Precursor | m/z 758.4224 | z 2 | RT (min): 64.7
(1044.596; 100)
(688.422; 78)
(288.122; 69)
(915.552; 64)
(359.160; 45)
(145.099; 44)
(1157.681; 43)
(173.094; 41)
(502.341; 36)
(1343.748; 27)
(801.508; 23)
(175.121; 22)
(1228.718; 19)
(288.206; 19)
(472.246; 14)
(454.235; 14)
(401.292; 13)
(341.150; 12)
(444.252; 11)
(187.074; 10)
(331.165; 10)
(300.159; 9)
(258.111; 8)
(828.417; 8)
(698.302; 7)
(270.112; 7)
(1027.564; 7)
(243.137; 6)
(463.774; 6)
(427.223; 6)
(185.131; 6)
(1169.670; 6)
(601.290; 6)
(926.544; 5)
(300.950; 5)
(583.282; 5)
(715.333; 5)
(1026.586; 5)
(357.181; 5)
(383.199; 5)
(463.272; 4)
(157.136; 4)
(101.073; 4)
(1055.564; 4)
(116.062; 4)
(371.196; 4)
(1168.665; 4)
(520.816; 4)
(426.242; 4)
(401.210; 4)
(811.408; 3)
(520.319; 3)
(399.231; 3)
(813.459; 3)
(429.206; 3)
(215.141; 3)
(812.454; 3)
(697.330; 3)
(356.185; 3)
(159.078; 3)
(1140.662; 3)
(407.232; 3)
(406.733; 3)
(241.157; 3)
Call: TADALENIWTIIR
Probability correct: 99%
Not ruled out: none in contention
PTMs: none; Formula: C68H110N18O21; Monoisotopic mass: 1514.8093 Da; Mass error: +13.8 ppm; Cleavages seen: 11 of 12; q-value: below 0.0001
Ions assigned:
y8	1044.596
y5	688.422
b3	288.122
y7	915.552
b4	359.160
a2	145.099
y9	1157.681
b2	173.094
y4	502.341
y11	1343.748
y6	801.508
y1	175.121
y10	1228.718
y2	288.206
b5	472.246
b5-H2O	454.235
y3	401.292
b4-H2O	341.150
a5	444.252
internal-AD	187.074
a4	331.165
internal-DAL	300.159
internal-ADA	258.111
b8	828.417
b7-NH3	698.302
b3-H2O	270.112
y8-NH3	1027.564
internal-LE	243.137
internal-AL	185.131
b6	601.290
b6-H2O	583.282
b7	715.333
y8-H2O	1026.586
internal-LEN	357.181
internal-AL-CO	157.136
internal-ADAL	371.196
internal-DALE	429.206
internal-TI	215.141
b7-H2O	697.330
internal-AD-CO	159.078
y9-NH3	1140.662

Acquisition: Sample conditions: material: bacterial cells; medium: meat simulation medium; time: exponential growth phase. enzyme=trypsin. MS/MS on Q Exactive HF-X, fragmentation by HCD.